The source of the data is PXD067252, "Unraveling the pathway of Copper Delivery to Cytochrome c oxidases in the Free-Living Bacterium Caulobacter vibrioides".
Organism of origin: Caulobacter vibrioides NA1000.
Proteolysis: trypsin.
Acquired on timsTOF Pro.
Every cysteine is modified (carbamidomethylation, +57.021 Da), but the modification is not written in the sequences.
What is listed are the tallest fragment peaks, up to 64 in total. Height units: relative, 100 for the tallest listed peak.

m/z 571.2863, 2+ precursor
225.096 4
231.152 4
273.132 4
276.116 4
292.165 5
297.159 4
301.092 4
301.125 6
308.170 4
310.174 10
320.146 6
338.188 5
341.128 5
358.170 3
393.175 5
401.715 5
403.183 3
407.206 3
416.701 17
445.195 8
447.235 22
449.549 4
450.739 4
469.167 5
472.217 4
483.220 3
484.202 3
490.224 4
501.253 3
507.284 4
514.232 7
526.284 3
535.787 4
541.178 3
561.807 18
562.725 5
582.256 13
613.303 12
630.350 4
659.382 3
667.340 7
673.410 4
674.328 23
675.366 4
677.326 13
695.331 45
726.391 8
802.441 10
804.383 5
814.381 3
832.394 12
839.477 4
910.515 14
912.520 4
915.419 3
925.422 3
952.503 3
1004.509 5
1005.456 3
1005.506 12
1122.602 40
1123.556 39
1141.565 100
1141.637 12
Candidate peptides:
1) HSDELLHYK - secure
Mods: none; Calculated monoisotopic mass: 1140.5564 Da; Precursor mass error: +1.5 ppm; Protein match: YjgP/YjgQ family membrane permease (CCNA_01762, A0A0H3C867); Position in protein: 236-244; Organism: Caulobacter vibrioides; Neutral mass: 1140.558 Da; Order not fixed by the main ion series: Y8-K9
What each peak is: [(225.096, "b2"), (292.165, "y2-18"), (310.174, "y2"), (416.701, "b7(2+)"), (445.195, "int(SDEL)"), (447.235, "y3"), (469.167, "b4"), (582.256, "b5"), (667.340, "a6"), (673.410, "y5"), (677.326, "b6-18"), (695.331, "b6"), (802.441, "y6"), (814.381, "b7-18"), (832.394, "b7"), (1004.509, "y8"), (1141.565, "precursor")]